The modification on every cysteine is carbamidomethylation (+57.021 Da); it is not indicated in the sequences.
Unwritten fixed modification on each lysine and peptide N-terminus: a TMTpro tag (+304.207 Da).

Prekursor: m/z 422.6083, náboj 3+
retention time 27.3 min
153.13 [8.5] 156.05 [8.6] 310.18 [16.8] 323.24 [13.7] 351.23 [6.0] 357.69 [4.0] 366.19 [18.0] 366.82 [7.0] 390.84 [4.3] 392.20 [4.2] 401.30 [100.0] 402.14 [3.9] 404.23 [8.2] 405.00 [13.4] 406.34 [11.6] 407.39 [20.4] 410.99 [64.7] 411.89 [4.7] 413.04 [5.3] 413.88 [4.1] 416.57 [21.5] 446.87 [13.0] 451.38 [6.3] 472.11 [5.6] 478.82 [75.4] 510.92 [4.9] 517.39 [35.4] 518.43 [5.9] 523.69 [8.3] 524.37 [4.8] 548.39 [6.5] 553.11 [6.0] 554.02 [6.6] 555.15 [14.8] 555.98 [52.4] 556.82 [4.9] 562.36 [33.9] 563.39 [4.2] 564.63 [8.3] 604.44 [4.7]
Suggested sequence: SGVPGLK
Confidence in the match: 0.85
Mods: only the fixed ones
Theoretical neutral mass: 1264.8000 Da
Precursor mass error: +2.4 ppm
Matched intensity: 7%
Bonds covered: 5 of 6
Observed mass: 1264.803 Da
Peak assignments:
  323.24 b4²⁺
  392.20 b1
  451.38 y1
  548.39 b3
  564.63 y2
  604.44 y3-NH3

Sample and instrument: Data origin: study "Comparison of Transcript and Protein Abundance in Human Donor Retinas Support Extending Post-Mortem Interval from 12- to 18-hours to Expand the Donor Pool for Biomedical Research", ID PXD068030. The sample was taken from Homo sapiens. Sample details: material: retina (macular punch inferior to fovea); mixed in multiplex: post-mortem interval 12 h and 18 h, 7 donors; fraction: high pH fraction 28% acetonitrile. The digestion used trypsin. Instrument used: Orbitrap Eclipse. Fragmentation used: CID. Fragment masses are of low resolution, good to about 0.5 m/z.